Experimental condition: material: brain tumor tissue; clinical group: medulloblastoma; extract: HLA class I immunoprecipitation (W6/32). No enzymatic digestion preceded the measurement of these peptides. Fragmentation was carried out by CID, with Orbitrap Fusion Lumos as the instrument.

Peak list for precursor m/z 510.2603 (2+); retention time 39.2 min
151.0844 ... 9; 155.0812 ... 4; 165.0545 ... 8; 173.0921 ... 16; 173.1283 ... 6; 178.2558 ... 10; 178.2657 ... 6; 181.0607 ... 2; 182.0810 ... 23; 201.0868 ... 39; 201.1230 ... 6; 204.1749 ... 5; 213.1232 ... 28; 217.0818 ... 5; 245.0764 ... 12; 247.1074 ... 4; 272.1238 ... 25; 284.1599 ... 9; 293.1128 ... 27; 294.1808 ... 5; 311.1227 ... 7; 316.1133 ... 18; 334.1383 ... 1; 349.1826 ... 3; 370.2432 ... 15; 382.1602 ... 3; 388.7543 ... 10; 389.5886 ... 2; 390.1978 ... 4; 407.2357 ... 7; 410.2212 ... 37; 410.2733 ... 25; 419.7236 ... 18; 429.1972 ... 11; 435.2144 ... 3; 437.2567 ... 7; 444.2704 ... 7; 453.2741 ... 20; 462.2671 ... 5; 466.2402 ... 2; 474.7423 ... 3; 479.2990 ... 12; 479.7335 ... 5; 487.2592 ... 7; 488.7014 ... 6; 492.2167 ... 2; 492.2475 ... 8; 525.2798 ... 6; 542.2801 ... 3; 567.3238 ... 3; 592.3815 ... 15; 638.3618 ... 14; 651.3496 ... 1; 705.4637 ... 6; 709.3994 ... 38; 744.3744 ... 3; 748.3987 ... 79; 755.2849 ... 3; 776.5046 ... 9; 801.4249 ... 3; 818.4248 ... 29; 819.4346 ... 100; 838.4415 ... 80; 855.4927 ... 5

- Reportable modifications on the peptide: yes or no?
  Nope.

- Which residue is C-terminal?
  Tyrosine, written Y.

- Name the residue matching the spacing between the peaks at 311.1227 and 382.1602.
  A gap of 71.0375 fits alanine (A), residue mass 71.0371.

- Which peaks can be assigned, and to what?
  173.09 [a(2)]; 182.08 [y(1)]; 201.09 [b(2)]; 272.12 [b(3)]; 293.11 [y(2)-H2O]; 311.12 [y(2)]; 382.16 [y(3)]; 410.22 [y(7)^2+]; 419.72 [b(8)^2+]; 474.74 [y(8)^2+]; 525.28 [b(5)]; 567.32 [int(PRLAE)]; 638.36 [b(6)]; 651.35 [y(5)]; 709.40 [b(7)]; 748.40 [y(6)]; 801.42 [y(7)-H2O]; 819.43 [y(7)]; 838.44 [b(8)]

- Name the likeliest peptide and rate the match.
  AEAPRLAEY
Certainty: 99%
Close rivals: none
Likely interfering peptide: DEALIGKKF (2+, m/z 510.79): 245.08 [b(2)]; 294.18 [y(2)]; 316.11 [b(3)]; 429.20 [b(4)]; 479.30 [y(4)]; 542.28 [b(5)]; 592.38 [y(5)]; 705.46 [y(6)]; 776.50 [y(7)]; 855.49 [b(8)]